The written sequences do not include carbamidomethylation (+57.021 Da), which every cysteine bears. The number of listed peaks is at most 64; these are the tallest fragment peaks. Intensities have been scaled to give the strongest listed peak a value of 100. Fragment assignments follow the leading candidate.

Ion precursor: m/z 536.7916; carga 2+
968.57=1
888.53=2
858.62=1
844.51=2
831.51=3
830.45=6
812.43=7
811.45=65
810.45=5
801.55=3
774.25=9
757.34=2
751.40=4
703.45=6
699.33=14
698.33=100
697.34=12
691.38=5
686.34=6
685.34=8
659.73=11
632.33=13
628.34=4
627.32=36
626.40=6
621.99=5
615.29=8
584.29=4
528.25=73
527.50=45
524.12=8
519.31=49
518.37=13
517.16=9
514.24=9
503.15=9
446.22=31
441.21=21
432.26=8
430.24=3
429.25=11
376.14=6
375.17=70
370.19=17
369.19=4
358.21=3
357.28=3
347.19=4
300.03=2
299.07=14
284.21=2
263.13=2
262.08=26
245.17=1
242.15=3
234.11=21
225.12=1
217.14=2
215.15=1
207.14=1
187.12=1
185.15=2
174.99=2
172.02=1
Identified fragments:
- y1 +R[+10.0083], 185.15
- y2 +N, 299.07
- y3 +A, 370.19
- y4 +A, 441.21
- y5 +S, 528.25
- y6 +V, 627.32
- y7 +A, 698.33
- y8 +I, 811.45
- b2 +NF, 262.08
- b3 +I, 375.17
- b4 +A, 446.22
- b6 +VS, 632.33
- b7 +A, 703.45
- b8 +A, 774.25
- b3-H2O, 357.28
- b3-NH3, 358.21
- b4-NH3, 429.25
- b6-NH3, 615.29
- b7-H2O, 685.34
- a2, 234.11
- a3, 347.19
- precursor-H2O²⁺, 527.50
- b3 M+1, 376.14
- b4-NH3 M+1, 430.24
- y6 M+1, 628.34
- y7 M+1, 699.33
- y8 M+1, 812.43
Ranking:
#1 NFIAVSAANR[+10.0083] | 99%
Elemental formula: C40[13C]6H75N11[15N]4O14; Calculated monoisotopic mass: 1071.5701 Da; Mass error: -1.3 ppm; Intensity explained: 75%; Bond coverage: 8 of 9; Species: Homo sapiens; Observed mass: 1071.569 Da

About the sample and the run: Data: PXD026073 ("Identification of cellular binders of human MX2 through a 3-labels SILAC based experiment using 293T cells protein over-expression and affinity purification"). The sample originates from Homo sapiens. The sample: strain: 293T; material: cell lysate; extract: streptavidin affinity purification. The sample was digested using trypsin. Mass spectrometer: LTQ Orbitrap Velos. Expect fragment mass errors of up to 0.5 m/z.